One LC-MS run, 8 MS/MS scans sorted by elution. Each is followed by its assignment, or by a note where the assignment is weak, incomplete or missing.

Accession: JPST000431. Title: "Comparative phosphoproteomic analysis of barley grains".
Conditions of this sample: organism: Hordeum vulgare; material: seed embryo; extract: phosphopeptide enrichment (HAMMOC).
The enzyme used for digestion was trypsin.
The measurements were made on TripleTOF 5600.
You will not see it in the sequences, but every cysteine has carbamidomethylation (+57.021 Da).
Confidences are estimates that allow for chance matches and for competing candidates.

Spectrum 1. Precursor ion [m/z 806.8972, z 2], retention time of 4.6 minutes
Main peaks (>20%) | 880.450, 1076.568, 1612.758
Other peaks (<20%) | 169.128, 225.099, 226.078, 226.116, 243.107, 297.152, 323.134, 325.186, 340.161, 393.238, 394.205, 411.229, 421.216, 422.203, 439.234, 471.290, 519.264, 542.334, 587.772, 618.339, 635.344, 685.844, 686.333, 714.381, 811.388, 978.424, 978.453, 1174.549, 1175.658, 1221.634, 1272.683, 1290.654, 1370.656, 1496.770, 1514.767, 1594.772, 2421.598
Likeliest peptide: QNPVPVPS[Phospho]GDAPQVK (0.90)
Error: +8.7 ppm
Peak identities: 471.290 y(4) | 542.334 y(5) | 714.381 y(7) | 978.424 y(9) | 1174.549 y(11) | 587.772 y(11)^2+ | 1370.656 y(13) | 685.844 y(13)^2+ | 243.107 b(2) | 340.161 b(3) | 439.234 b(4) | 635.344 b(6) | 880.450 y(9)-98 | 1076.568 y(11)-98 | 1175.658 y(12)-98 | 1272.683 y(13)-98 | 225.099 b(2)-18 | 226.078 b(2)-17 | 323.134 b(3)-17 | 421.216 b(4)-18 | 422.203 b(4)-17 | 519.264 b(5)-17 | 1612.758 precursor | 226.116 int. PQ | 297.152 int. APQ | 325.186 int. PQV

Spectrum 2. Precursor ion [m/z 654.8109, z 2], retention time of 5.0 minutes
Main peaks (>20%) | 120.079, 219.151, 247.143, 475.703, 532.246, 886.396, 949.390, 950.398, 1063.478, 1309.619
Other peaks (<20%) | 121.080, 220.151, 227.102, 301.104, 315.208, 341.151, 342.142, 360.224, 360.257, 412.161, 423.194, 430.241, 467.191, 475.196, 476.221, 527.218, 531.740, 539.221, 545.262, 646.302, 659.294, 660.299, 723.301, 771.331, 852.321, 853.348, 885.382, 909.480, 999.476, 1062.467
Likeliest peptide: FVLPENADM[Oxidation]EK (0.90)
Error: +0.4 ppm
Peak identities: 423.194 y(3) | 723.301 y(6) | 949.390 y(8) | 475.196 y(8)^2+ | 1062.467 y(9) | 531.740 y(9)^2+ | 247.143 b(2) | 360.224 b(3) | 659.294 y(6)-64 | 219.151 a(2) | 646.302 precursor-17^2+ | 227.102 int. PE | 120.079 immonium F

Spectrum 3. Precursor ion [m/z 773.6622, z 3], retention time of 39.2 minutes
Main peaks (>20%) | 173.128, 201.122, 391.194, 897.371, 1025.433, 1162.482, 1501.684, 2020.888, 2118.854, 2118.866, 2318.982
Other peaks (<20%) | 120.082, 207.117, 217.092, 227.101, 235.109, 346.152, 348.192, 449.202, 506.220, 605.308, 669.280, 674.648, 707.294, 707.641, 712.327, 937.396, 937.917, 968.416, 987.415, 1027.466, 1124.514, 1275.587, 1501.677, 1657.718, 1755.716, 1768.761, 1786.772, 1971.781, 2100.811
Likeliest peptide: TVFSESS[Phospho]PELHGAPMYDSER (0.70); alternatively TVFSES[Phospho]SPELHGAPMYDSER (0.20); alternatively TVFS[Phospho]ESSPELHGAPMYDSER (0.05)
Peak identities for the leading candidate: 391.194 y(3) | 506.220 y(4) | 669.280 y(5) | 897.371 y(7) | 968.416 y(8) | 1025.433 y(9) | 1162.482 y(10) | 1275.587 y(11) | 1501.677 y(13) | 1755.716 y(15) | 1971.781 y(17) | 2118.854 y(18) | 201.122 b(2) | 348.192 b(3) | 1657.718 y(15)-98 | 1786.772 y(16)-98 | 937.396 y(17)-98^2+ | 2020.888 y(18)-98 | 2100.811 y(18)-18 | 173.128 a(2) | 227.101 int. PE | 235.109 int. FS | 605.308 int. PELHGA | 120.082 immonium F

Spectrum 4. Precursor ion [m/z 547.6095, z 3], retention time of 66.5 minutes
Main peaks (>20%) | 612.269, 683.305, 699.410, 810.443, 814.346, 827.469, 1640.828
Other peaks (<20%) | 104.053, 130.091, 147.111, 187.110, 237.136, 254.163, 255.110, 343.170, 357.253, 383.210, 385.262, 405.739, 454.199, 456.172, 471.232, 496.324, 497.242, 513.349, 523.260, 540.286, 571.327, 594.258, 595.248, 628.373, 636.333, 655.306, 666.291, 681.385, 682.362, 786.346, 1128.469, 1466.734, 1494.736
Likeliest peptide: RPEGGDAMQADRPIK (0.99)
Error: -2.0 ppm
Peak identities: 147.111 y(1) | 357.253 y(3) | 513.349 y(4) | 628.373 y(5) | 699.410 y(6) | 827.469 y(7) | 254.163 b(2) | 497.242 b(5) | 612.269 b(6) | 683.305 b(7) | 814.346 b(8) | 1128.469 b(11) | 496.324 y(4)-17 | 810.443 y(7)-17 | 237.136 b(2)-17 | 594.258 b(6)-18 | 595.248 b(6)-17 | 343.170 int. ADR | 456.172 int. PEGGD | 471.232 int. QADR | 104.053 immonium M

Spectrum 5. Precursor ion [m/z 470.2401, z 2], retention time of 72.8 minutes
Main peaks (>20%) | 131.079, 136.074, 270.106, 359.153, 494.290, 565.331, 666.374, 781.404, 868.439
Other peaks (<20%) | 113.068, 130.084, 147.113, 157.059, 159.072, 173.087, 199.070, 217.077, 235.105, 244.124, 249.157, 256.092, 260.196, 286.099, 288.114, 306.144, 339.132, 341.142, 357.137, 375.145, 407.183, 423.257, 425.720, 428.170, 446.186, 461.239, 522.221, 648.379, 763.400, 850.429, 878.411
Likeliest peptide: ASDTAAYIK (0.90)
Error: -5.6 ppm
Peak identities: 147.113 y(1) | 260.196 y(2) | 423.257 y(3) | 494.290 y(4) | 565.331 y(5) | 666.374 y(6) | 781.404 y(7) | 868.439 y(8) | 375.145 b(4) | 446.186 b(5) | 130.084 y(1)-17 | 648.379 y(6)-18 | 763.400 y(7)-18 | 850.429 y(8)-18 | 425.720 y(8)-18^2+ | 256.092 b(3)-18 | 357.137 b(4)-18 | 428.170 b(5)-18 | 131.079 a(2) | 461.239 precursor-18^2+ | 235.105 int. AY | 306.144 int. AAY | 359.153 int. DTAA | 136.074 immonium Y

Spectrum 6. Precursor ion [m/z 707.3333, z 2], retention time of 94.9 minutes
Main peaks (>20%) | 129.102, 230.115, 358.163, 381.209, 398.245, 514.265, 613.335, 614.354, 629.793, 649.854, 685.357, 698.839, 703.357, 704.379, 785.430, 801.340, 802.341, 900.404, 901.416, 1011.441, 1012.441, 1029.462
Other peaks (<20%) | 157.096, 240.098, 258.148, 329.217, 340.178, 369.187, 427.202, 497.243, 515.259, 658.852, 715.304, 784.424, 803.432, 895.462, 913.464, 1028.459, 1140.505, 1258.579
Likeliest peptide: GVTQQVSAESS[Phospho]LK (0.85); alternatively GVTQQVSAES[Phospho]SLK (0.10)
Error: -2.0 ppm
Peak identities for the leading candidate: 427.202 y(3) | 801.340 y(7) | 900.404 y(8) | 1028.459 y(9) | 157.096 b(2) | 258.148 b(3) | 514.265 b(5) | 613.335 b(6) | 329.217 y(3)-98 | 703.357 y(7)-98 | 1011.441 y(9)-17 | 497.243 b(5)-17 | 129.102 a(2)

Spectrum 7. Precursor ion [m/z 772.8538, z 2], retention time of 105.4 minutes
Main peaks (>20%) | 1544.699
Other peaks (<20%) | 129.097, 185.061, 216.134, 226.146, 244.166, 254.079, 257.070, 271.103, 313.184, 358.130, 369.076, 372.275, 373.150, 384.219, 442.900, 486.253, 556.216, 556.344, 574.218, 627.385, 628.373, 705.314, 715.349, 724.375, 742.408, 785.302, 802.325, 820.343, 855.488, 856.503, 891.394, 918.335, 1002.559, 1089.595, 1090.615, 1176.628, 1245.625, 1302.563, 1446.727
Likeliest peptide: S[Phospho]NSSSFLDAPSKPK (0.90); alternatively SNS[Phospho]SSFLDAPSKPK (0.10)
Error: +0.7 ppm
Peak identities for the leading candidate: 244.166 y(2) | 556.344 y(5) | 627.385 y(6) | 742.408 y(7) | 855.488 y(8) | 1002.559 y(9) | 1089.595 y(10) | 1176.628 y(11) | 369.076 b(3) | 918.335 b(8) | 271.103 b(3)-98 | 358.130 b(4)-98 | 705.314 b(7)-98 | 820.343 b(8)-98 | 891.394 b(9)-98 | 1544.699 precursor

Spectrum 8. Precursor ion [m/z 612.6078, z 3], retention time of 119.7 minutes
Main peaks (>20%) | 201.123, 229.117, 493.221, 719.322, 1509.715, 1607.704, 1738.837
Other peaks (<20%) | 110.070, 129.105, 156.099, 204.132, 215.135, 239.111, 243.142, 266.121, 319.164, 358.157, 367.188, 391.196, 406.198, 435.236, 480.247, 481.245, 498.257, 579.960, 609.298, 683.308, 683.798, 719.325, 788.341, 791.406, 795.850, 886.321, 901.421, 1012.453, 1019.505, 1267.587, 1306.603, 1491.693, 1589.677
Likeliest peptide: DIEITHQIS[Phospho]PESSDGK (0.99)
Error: +1.6 ppm
Peak identities: 204.132 y(2) | 319.164 y(3) | 406.198 y(4) | 493.221 y(5) | 719.322 y(7) | 886.321 y(8) | 1607.704 y(14) | 229.117 b(2) | 358.157 b(3) | 788.341 y(8)-98 | 901.421 y(9)-98 | 1267.587 y(12)-98 | 1509.715 y(14)-98 | 1589.677 y(14)-18 | 795.850 y(14)-17^2+ | 1019.505 b(9)-98 | 201.123 a(2) | 481.245 int. EITH | 110.070 immonium H